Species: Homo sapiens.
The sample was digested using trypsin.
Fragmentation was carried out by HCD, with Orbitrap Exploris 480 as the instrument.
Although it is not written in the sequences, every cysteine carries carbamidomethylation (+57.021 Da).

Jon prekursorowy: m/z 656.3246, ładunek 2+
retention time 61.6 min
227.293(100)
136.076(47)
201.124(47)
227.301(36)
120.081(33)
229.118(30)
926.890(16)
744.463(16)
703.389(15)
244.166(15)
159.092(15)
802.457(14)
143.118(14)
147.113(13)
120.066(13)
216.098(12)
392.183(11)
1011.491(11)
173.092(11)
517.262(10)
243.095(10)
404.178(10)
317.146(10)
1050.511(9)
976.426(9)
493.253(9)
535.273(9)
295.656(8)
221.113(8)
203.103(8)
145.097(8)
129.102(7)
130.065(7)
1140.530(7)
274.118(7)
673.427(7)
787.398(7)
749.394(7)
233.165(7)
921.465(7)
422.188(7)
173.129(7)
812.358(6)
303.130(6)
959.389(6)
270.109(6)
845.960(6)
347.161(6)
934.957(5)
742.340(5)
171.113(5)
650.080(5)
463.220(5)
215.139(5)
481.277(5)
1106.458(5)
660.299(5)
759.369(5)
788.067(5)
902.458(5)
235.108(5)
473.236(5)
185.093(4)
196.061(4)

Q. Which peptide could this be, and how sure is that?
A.
  DLYANTVLSGGTT: confident

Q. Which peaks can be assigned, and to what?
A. 120.066 [y1 +T], 221.113 [y2 +T], 422.188 [y5 +SGG], 535.273 [y6 +L], 229.118 [b2 +DL], 392.183 [b3 +Y], 463.220 [b4 +A], 203.103 [y2-H2O], 317.146 [y4-H2O], 404.178 [y5-H2O], 517.262 [y6-H2O], 902.458 [y10-H2O], 660.299 [b6-H2O], 759.369 [b7-H2O], 201.124 [a2], 216.098 [internal GGT], 303.130 [internal SGGT], 136.076 [imm Y]